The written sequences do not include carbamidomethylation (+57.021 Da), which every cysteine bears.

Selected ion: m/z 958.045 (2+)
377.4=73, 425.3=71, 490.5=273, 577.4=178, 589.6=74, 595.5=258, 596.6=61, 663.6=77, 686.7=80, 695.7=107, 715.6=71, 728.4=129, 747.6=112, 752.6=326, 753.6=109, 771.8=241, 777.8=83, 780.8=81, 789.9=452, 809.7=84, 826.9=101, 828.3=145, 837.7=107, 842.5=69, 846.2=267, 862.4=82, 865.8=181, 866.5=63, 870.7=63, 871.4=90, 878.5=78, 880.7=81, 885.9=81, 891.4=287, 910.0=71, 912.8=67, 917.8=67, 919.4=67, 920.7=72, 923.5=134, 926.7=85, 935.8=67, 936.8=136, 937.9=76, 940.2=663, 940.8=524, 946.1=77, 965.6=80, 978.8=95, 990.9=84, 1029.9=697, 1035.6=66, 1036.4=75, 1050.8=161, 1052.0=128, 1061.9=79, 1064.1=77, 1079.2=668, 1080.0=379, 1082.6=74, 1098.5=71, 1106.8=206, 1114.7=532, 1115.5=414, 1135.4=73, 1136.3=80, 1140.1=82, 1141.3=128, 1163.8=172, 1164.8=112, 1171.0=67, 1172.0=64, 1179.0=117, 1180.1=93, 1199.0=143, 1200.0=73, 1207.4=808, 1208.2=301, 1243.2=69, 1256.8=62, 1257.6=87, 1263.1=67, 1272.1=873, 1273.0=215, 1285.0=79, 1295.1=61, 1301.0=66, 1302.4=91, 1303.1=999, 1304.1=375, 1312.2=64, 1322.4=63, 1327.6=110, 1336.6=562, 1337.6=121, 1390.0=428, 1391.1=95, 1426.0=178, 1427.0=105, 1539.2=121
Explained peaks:
y11	1303.1
y14++	789.9
y12	1390.0
y11 isotope	1304.1
y6	752.6
y4	490.5
y15++	846.2
b6-H2O	595.5
y9	1106.8
y7	865.8
b13	1426.0
b11	1163.8
b10	1050.8
b10 isotope	1052.0
b14	1539.2
b11 isotope	1164.8
y6 isotope	753.6
y12++	695.7
b13 isotope	1427.0
y12 isotope	1391.1
y8	978.8
b8	809.7
y11-H2O	1285.0
y5	589.6
y3	377.4
b9-NH3	920.7
Assignment: [Gln->pyro-Glu]-QIISTSPVQIIYVLTEK
Match confidence: high, 99%
Chemical formula: C89H147N19O27
Monoisotopic mass: 1914.0714 Da
Intensity explained: 31%
Bonds covered: 11 of 16
Species: Staphylococcus aureus
Measured neutral mass: 1914.075 Da
Residues whose order the peaks leave open: Q1-I2, S4-T5, P7-V8, T15-K17

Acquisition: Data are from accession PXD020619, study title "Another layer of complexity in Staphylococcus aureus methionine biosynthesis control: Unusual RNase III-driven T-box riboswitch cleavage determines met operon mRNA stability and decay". Species of origin: Staphylococcus aureus subsp. aureus str. Newman. Sample conditions: strain: Newman; material: cells; medium: chemically defined medium without methionine; treatment: methionine addition after methionine deprivation; dose: 10 mM methionine; time: 60 min after methionine addition; method: Orbitrap Elite, label-free. Enzymatic digestion was performed using trypsin. The experiment used CID for fragmentation. Fragment m/z values are accurate only to about 0.5.